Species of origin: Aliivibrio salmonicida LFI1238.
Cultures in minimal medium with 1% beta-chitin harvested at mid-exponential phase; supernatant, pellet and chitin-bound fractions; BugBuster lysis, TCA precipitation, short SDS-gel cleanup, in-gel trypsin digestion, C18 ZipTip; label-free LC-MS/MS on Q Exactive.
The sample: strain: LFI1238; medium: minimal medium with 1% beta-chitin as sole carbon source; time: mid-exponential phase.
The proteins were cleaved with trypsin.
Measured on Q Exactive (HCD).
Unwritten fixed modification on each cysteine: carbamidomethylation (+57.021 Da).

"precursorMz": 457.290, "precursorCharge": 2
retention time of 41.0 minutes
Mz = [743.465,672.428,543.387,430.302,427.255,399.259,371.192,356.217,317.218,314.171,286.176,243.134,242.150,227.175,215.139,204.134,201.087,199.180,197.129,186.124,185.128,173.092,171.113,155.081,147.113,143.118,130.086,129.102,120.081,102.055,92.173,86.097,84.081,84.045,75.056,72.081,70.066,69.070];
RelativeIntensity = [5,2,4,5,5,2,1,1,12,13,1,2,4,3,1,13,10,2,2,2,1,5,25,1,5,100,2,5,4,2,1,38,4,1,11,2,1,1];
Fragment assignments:
ion	m/z
y1	147.11
y2	204.13
y3	317.22
y4	430.30
y5	543.39
y6	672.43
y7	743.47
b2	171.11
b3	242.15
b4	371.19
y1-H2O	129.10
y1-NH3	130.09
y2-H2O	186.12
a2	143.12
int(AE-CO)	173.09
int(IA)	185.13
int(II-CO)	199.18
int(AE)	201.09
int(EI-CO)	215.14
int(II)	227.18
int(EI)	243.13
int(IAE)	314.17
int(EII)	356.22
int(IAEI)	427.26
imm. E-H2O	84.05
imm. K-NH3	84.08
imm. L/I	86.10
imm. E	102.06
Match: GIAEIILGK (almost certain, 99%)
Monoisotopic mass: 912.5644 Da | Explained intensity: 91% | From protein: Replicative DNA helicase (dnaB, B6ELK5) | Protein positions: 426-434 | Species: Aliivibrio salmonicida | Precursor neutral mass: 912.565 Da | Order not fixed by the main ion series: G1-I2